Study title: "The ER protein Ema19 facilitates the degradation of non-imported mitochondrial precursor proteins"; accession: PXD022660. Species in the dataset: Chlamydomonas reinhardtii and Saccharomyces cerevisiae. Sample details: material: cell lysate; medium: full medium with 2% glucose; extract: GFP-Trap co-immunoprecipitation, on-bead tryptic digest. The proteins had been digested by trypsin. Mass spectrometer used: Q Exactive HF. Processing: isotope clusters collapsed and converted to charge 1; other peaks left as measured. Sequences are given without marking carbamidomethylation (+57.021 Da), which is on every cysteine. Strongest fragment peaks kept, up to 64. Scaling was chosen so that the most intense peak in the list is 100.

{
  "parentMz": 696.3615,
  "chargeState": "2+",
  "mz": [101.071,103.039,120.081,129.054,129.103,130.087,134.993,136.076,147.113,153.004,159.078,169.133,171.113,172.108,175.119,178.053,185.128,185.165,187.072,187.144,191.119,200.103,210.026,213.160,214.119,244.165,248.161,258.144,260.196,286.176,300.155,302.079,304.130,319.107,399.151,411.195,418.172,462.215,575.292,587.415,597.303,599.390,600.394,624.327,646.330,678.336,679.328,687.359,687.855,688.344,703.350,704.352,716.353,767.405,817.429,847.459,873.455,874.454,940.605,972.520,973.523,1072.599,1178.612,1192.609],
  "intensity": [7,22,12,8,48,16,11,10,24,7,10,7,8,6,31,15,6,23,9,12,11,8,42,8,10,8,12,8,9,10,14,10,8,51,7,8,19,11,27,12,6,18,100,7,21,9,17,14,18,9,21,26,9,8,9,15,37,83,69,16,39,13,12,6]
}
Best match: QATDEGVKTAMLK
Probability correct: 0.90
Formula: C58H102N16O21S
Calculated monoisotopic mass: 1390.7126 Da
Error: -3.0 ppm
Bonds covered: 3 of 12
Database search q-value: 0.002
Protein match: eIF-2-alpha kinase activator GCN1 (GCN1, P33892)
Protein's organism: Saccharomyces cerevisiae
Observed mass: 1390.708 Da
Residues the ladder does not order: Q1-A2, T3-M11
Ions assigned:
y1 147.113
y2 260.196
y11 1192.609
b2 200.103
y1-H2O 129.103
y1-NH3 130.087
b4-NH3 399.151
a1 101.071
a2 172.108
prec-H2O²⁺ 687.359
prec-NH3²⁺ 687.855